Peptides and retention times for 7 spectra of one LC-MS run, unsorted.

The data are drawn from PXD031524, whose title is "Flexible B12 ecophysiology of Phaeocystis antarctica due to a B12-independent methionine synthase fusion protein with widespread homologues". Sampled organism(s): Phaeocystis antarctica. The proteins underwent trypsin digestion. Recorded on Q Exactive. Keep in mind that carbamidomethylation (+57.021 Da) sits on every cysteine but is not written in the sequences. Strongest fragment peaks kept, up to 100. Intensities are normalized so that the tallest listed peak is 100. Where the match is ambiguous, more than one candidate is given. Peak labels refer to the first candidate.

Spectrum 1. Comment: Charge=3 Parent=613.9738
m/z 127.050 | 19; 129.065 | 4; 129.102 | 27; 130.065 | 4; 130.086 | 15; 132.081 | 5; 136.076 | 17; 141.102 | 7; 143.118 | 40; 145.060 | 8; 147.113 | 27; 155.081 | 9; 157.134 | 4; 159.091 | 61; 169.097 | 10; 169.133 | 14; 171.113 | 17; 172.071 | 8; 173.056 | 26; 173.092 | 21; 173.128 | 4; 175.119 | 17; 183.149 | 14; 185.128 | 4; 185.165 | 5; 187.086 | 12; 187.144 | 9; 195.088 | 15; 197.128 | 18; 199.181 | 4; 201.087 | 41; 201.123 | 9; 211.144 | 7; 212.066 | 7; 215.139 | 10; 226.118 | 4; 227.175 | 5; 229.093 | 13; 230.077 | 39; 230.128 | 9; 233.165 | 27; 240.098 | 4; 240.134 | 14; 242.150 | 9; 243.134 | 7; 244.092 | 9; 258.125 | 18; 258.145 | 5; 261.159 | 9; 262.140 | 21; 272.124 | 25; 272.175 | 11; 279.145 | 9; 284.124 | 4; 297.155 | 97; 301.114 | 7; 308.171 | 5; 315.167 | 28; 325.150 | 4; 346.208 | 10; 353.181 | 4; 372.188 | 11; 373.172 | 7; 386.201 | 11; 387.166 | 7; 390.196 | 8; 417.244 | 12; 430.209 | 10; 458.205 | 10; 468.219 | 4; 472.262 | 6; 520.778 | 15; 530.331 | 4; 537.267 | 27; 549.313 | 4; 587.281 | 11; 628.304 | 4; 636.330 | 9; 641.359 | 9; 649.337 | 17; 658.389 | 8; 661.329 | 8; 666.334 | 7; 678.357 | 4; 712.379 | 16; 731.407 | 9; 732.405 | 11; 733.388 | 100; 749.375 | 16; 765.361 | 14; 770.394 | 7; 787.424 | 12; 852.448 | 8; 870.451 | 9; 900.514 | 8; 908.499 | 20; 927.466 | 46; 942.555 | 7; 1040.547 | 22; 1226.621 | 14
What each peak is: y1 = 147.113, y2 = 262.140, y3 = 390.196, y4 = 537.267, y5 = 636.330, y6 = 733.388, y7 = 870.451, y8 = 927.466, y9 = 1040.547, y9^2 = 520.778, y10 = 1226.621, y11^2 = 649.337, y13^2 = 749.375, b2 = 173.056, b3 = 230.077, y1-18 = 129.102, y1-17 = 130.086, y3-18 = 372.188, y3-17 = 373.172, y3-17^2 = 187.086, b3-18 = 212.066, b4-18 = 325.150, a2 = 145.060, internal GIA = 242.150, internal AEA = 272.124, internal LGH = 308.171, internal EAW = 387.166, internal AEAW = 458.205, internal PVFQD = 587.281, imm(W) = 159.091
Sequences that fit:
  GDGIAEAWLGHPVFQDK, 99%
tR = 84.6 min

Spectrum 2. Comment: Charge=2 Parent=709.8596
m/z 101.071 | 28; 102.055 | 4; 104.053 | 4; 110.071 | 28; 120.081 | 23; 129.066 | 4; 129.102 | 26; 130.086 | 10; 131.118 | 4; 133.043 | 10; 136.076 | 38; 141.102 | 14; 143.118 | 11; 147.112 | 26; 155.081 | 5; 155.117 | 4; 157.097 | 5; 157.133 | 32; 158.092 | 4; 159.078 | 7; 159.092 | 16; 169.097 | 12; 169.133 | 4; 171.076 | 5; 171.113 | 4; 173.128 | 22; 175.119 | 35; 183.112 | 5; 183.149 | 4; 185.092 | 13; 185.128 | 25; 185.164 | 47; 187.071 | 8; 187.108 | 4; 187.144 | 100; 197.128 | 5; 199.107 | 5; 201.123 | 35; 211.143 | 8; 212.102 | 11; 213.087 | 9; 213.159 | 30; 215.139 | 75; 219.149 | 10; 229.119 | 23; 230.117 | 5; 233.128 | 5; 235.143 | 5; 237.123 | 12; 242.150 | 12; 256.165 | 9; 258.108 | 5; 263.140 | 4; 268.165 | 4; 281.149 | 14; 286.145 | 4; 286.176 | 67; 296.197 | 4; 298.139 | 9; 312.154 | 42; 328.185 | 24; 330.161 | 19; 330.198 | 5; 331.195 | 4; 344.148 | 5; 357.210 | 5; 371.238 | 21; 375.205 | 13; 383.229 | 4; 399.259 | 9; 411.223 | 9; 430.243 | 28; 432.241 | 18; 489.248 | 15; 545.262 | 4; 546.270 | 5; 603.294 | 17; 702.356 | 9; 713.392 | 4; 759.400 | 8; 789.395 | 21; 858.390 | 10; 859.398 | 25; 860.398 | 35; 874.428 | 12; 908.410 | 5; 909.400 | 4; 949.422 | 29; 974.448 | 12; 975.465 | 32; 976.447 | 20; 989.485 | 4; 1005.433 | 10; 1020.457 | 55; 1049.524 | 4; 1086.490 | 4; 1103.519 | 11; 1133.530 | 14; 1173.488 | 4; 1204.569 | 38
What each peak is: y1 = 147.112, y3 = 375.205, y5 = 489.248, y6 = 603.294, y7 = 702.356, y8 = 789.395, y9 = 949.422, y10 = 1020.457, y11 = 1133.530, y12 = 1204.569, b2 = 215.139, b3 = 286.176, b4 = 399.259, y1-18 = 129.102, y1-17 = 130.086, b2-18 = 197.128, b3-18 = 268.165, a2 = 187.144, internal GGP = 212.102, internal AIA = 256.165, imm(M) = 104.053, imm(C(cam)) = 133.043
Sequences that fit:
  TIAIACSVNGGPMK, 99%
tR = 45.6 min

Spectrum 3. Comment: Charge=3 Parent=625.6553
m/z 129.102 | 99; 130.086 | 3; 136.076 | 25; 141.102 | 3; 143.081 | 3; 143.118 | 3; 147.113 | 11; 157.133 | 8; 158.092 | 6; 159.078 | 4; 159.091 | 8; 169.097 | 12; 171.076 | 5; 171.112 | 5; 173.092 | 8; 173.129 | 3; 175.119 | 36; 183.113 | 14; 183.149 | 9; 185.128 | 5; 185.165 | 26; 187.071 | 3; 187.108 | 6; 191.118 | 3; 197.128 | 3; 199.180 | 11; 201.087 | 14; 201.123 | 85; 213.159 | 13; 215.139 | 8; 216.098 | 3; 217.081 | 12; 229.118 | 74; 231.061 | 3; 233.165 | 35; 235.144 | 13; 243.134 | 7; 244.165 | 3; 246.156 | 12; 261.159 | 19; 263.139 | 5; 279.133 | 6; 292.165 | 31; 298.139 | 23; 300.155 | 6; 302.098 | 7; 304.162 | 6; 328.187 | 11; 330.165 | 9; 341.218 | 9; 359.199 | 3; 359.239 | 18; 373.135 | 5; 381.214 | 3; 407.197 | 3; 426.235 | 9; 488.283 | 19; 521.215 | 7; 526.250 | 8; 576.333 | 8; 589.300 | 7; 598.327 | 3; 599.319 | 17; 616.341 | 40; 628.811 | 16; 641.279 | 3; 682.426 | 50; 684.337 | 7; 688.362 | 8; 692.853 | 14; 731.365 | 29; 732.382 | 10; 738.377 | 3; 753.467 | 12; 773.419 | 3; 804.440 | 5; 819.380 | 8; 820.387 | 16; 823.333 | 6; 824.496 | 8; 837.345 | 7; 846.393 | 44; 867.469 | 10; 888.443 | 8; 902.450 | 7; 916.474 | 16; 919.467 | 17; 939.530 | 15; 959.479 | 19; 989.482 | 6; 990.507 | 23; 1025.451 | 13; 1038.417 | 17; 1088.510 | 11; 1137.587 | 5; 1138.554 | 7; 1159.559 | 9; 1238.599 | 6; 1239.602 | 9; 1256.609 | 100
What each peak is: y1 = 175.119, y2 = 246.156, y3 = 359.239, y4 = 488.283, y5 = 616.341, y6 = 731.365, y7 = 846.393, y8 = 959.479, y10 = 1159.559, y11 = 1256.609, y11^2 = 628.811, y12^2 = 692.853, y15^2 = 888.443, b2 = 229.118, b3 = 328.187, b8 = 916.474, y1-17 = 158.092, y5-18 = 598.327, y5-17 = 599.319, y11-18 = 1238.599, y12-17^2 = 684.337, a2 = 201.123, internal PA-28 = 141.102, internal LA-28 = 157.133, internal PA = 169.097, internal AE-28 = 173.092, internal LA = 185.128, internal AE = 201.087, internal EI-28 = 215.139, internal DD = 231.061, internal VY-28 = 235.144, internal EI = 243.134, internal VY = 263.139, internal YK = 292.165, internal PAE = 298.139, internal DQE = 373.135, internal KPAE = 426.235, internal PAEID = 526.250, internal PAEIDD = 641.279, imm(Y) = 136.076, y11-18+i = 1239.602
Sequences that fit:
  VEVYKPAEIDDQELAR, 99%
tR = 48.9 min

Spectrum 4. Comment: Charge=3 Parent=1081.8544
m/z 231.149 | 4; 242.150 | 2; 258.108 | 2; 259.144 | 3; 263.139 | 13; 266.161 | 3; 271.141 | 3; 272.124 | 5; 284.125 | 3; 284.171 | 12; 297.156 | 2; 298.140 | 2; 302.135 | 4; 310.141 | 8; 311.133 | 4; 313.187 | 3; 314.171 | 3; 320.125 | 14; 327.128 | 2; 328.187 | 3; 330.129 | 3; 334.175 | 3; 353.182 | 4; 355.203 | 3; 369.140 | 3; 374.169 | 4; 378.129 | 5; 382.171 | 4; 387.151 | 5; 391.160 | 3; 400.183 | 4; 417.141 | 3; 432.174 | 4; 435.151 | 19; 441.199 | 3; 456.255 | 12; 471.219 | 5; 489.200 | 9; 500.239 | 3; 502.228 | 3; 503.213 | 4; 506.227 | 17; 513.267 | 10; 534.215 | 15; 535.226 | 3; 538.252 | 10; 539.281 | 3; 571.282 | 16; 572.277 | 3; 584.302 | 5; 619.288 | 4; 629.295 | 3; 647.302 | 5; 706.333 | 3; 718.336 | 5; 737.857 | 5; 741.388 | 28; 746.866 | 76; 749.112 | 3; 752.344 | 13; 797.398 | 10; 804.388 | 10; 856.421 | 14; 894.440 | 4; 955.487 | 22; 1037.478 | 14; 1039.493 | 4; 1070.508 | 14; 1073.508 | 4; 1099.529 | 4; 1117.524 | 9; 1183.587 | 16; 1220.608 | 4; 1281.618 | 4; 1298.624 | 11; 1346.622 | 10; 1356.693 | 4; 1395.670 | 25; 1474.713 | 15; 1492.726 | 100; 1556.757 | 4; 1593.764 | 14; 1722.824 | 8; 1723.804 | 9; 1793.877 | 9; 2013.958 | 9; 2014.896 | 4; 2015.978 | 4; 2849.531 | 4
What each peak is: y2 = 284.171, y3 = 355.203, y4 = 456.255, y5 = 571.282, y7 = 741.388, y8 = 856.421, y9 = 955.487, y10 = 1070.508, y11 = 1183.587, y12 = 1298.624, y13 = 1395.670, y14 = 1492.726, y14^2 = 746.866, y15 = 1593.764, y15^2 = 797.398, y16 = 1722.824, y17 = 1793.877, y19 = 2013.958, y21^2 = 1099.529, b3 = 320.125, b4 = 435.151, b5 = 534.215, b6 = 647.302, b7 = 718.336, b11 = 1117.524, y2-18 = 266.161, y6-17^2 = 334.175, y12-17 = 1281.618, y14-18 = 1474.713, y14-18^2 = 737.857, b4-18 = 417.141, b6-18 = 629.295, a5 = 506.227, internal ALG = 242.150, internal AQA = 271.141, internal AEA = 272.124, internal AET-18 = 284.125, internal AET = 302.135, internal PPD = 310.141, internal QAL = 313.187, internal LAE = 314.171, internal DVL = 328.187, internal DDV = 330.129, internal FDD = 378.129, internal DVDG = 387.151, internal AEAQ = 400.183, internal PDLD = 441.199, internal PPDLD = 538.252
Sequences that fit:
  GFDDVLAEAQALGYAETPPDLDVDGIDTAHK, 99%
tR = 104.7 min

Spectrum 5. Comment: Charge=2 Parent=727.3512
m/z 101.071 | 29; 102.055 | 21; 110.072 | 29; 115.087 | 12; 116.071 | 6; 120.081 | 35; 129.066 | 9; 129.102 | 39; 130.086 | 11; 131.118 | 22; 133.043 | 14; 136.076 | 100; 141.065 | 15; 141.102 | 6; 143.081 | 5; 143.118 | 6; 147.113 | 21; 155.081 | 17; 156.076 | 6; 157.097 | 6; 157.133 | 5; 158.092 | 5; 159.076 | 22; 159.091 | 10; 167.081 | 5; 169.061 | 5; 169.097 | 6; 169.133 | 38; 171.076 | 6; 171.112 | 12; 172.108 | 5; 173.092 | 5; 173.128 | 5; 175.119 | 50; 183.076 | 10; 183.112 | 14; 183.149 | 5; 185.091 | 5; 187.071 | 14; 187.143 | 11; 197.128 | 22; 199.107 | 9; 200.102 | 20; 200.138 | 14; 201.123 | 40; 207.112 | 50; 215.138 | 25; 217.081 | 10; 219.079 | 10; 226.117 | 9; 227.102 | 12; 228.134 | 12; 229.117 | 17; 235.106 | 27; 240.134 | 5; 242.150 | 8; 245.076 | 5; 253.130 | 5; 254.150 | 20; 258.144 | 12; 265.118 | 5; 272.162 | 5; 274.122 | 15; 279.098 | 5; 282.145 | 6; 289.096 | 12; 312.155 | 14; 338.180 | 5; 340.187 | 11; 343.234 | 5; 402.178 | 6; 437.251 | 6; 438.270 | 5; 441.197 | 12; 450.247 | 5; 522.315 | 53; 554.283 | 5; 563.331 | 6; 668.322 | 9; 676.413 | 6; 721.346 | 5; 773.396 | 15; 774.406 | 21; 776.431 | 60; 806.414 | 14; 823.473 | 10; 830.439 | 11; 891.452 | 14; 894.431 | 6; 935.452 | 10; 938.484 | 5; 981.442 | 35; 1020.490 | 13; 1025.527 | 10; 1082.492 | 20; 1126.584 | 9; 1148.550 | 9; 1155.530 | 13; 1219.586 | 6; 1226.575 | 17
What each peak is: y1 = 175.119, y2 = 338.180, y3 = 437.251, y6 = 776.431, y7 = 891.452, y8 = 1020.490, y9 = 1148.550, y10 = 1219.586, b2 = 235.106, y1-17 = 158.092, a2 = 207.112, internal PLE = 340.187, imm(Q) = 101.071, imm(E) = 102.055, imm(Y) = 136.076
Sequences that fit:
  AYAQEDPLEVYR, 99%
tR = 55.3 min

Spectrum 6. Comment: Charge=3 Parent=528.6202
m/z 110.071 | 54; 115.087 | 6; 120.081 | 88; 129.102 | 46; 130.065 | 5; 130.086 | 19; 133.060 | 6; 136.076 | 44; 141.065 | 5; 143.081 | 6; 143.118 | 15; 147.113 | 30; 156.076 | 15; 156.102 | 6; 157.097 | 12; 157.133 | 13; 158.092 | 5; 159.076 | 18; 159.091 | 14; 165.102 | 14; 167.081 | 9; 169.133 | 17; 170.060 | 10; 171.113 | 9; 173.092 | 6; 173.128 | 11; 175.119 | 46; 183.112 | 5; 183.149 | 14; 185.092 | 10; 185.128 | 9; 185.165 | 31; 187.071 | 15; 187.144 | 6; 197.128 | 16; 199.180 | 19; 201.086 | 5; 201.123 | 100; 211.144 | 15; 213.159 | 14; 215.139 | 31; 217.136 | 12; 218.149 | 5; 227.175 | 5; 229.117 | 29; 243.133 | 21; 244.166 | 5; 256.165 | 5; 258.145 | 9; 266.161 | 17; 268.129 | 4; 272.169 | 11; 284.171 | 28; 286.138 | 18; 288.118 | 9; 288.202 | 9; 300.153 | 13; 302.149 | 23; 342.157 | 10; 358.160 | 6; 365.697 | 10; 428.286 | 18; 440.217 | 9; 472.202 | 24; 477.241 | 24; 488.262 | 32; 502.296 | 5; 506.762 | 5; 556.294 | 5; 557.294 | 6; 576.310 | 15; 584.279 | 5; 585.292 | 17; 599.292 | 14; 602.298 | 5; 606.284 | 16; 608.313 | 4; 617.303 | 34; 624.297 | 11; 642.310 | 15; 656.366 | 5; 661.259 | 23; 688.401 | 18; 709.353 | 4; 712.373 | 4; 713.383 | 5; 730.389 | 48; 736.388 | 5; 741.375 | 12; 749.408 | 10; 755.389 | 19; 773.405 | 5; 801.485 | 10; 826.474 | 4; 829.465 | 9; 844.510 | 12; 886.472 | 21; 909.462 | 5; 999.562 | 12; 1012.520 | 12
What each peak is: y1 = 147.113, y2 = 284.171, y4 = 488.262, y5 = 617.303, y6 = 730.389, y6^2 = 365.697, y7 = 829.465, y8 = 886.472, y9 = 999.562, b2 = 211.144, b6 = 585.292, b8 = 755.389, y1-18 = 129.102, y1-17 = 130.086, y2-18 = 266.161, y5-18 = 599.292, y5-18^2 = 300.153, y6-18 = 712.373, y10-17^2 = 556.294, a2 = 183.149, a6 = 557.294, internal PST-18 = 268.129, internal PST = 286.138, internal TGE = 288.118, internal GFH = 342.157, internal PSTGE = 472.202, imm(H) = 110.071, imm(F) = 120.081
Sequences that fit:
  IPSTGELGVLEGFHK, 99%
tR = 71.4 min

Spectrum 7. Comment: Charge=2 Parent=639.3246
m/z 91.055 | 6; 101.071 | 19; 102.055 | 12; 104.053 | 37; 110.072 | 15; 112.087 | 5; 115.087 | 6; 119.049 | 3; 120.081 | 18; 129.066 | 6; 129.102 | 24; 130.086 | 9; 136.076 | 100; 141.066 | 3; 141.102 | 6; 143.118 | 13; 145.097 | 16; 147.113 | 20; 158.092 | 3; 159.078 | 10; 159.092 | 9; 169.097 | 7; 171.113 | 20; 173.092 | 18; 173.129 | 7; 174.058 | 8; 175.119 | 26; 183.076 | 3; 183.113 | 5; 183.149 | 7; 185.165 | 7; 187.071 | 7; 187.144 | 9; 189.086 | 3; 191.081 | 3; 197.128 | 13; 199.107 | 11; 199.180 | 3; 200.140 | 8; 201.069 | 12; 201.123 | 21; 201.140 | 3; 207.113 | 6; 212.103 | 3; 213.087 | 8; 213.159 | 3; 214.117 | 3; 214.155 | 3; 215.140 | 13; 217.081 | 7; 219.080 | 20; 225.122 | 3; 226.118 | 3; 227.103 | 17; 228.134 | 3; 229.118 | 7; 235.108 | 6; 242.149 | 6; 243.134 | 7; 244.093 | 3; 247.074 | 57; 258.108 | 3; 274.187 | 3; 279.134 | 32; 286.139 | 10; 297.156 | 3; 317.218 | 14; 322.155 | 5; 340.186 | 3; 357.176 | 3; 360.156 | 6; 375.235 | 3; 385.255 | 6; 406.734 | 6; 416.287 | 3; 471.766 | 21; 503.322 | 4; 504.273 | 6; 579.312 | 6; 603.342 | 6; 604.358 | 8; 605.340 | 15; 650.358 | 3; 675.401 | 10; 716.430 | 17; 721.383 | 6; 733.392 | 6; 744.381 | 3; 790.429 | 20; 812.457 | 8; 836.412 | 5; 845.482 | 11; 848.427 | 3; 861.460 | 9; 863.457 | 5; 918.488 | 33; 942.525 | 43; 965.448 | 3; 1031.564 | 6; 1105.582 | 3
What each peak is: y1 = 147.113, y3 = 317.218, y4 = 416.287, y5 = 503.322, y6 = 604.358, y7 = 675.401, y8 = 790.429, y9 = 861.460, y10 = 918.488, y11 = 1031.564, b2 = 247.074, b3 = 360.156, y1-18 = 129.102, y1-17 = 130.086, a2 = 219.080, internal LGA = 242.149, internal GAD = 244.093, internal ADA = 258.108, internal DLG = 286.139, internal DLGA = 357.176, imm(M) = 104.053
Sequences that fit:
  MDLGADATSVGLK, 99%
tR = 54.2 min